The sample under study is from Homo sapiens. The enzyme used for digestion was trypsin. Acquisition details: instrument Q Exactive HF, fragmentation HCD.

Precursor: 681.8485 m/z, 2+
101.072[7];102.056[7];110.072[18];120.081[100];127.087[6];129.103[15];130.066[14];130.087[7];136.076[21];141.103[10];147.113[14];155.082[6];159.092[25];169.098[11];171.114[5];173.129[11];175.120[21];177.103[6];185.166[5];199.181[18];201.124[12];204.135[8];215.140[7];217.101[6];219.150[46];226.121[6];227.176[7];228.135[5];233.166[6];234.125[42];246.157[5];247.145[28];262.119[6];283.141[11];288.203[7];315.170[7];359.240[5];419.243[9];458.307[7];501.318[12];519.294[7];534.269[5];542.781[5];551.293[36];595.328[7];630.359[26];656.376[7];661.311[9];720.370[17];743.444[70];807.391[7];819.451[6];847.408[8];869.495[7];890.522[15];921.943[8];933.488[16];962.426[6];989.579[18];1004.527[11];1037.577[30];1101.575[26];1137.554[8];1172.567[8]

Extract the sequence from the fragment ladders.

In neutral form, the 2+ precursor at m/z 681.8485 has a mass of 1361.682 Da.

y ladder, starting at 19.018 for water plus a proton, read from the C-terminus:
y1 175.120: +156.102 = R
y2 246.157: +71.037 = A
y3 359.240: +113.083 = L/I
y4 458.307: +99.067 = V
y6 720.370: +262.063 = a gap (could be D + M(+15.99), or M + M, in either order)
y7 819.451: +99.081 = V
y8 933.488: +114.037 = N
y9 1004.527: +71.039 = A
y10 1101.575: +97.048 = P
Going from the last y ion to the whole peptide (MH+): 261.11 = a gap (could be F + N, in either order)

The steps fix <261.11>PANV<262.063>VLAR, where a mass stands for residues that they leave open. Mass does not tell L from I, so L stands for either.

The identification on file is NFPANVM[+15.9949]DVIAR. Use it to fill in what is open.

NF accounts for the 261.11 gap (calc. 261.111).
M[+15.9949]D accounts for the 262.063 gap (calc. 262.062).
Calculated mass 1361.676 Da; observed 1361.682 Da.

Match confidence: 99%
Fragment matches: y1 175.120, y2 246.157, y3 359.240, y4 458.307, y6 720.370, y7 819.451, y8 933.488, y9 1004.527, y10 1101.575, y10^2 551.293, b2 262.119, y6-CH4SO 656.376, y10-CH4SO 1037.577, y10-CH4SO^2 519.294, y10-NH3^2 542.781, a2 234.125, int(PAN) 283.141, immonium F 120.081